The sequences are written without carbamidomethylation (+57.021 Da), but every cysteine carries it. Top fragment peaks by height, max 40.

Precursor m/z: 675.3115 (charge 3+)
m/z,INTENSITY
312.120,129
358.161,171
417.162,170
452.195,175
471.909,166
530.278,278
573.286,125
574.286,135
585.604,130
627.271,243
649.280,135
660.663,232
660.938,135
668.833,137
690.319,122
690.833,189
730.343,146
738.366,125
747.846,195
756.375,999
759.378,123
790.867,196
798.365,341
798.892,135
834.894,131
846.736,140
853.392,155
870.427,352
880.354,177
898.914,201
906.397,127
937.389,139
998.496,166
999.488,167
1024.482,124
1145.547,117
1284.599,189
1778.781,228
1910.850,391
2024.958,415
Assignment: LDEATDSFFQNPEAFHR
Confidence in the match: 99%
Modifications: none | Chemical formula: C90H126N24O30 | Mass error: +2.7 ppm | Share of listed intensity explained: 51% | Bond coverage: 10 of 16 | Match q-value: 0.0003 | Source protein: DCN1-like protein 2 (Dcun1d2, Q8BZJ7) | Protein's organism: Mus musculus | Measured neutral mass: 2022.913 Da
Marked peaks: 530.28 (y(4)), 756.38 (y(6)), 870.43 (y(7)), 998.50 (y(8)), 1145.55 (y(9)), 573.29 (y(9)²⁺), 690.32 (y(11)²⁺), 747.85 (y(12)²⁺), 798.37 (y(13)²⁺), 1910.85 (y(16)), 358.16 (b(3)), 738.37 (y(6)-H2O), 853.39 (y(7)-NH3), 1778.78 (y(15)-NH3), 627.27 (b(6)-H2O), 417.16 (int. DEAT)

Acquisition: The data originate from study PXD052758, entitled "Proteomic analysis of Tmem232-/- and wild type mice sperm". Sample from Mus musculus. The proteins underwent trypsin digestion. Acquired on timsTOF Pro. These are deconvoluted peaks, so an ion of higher charge, the precursor included, can appear at its 1+ m/z.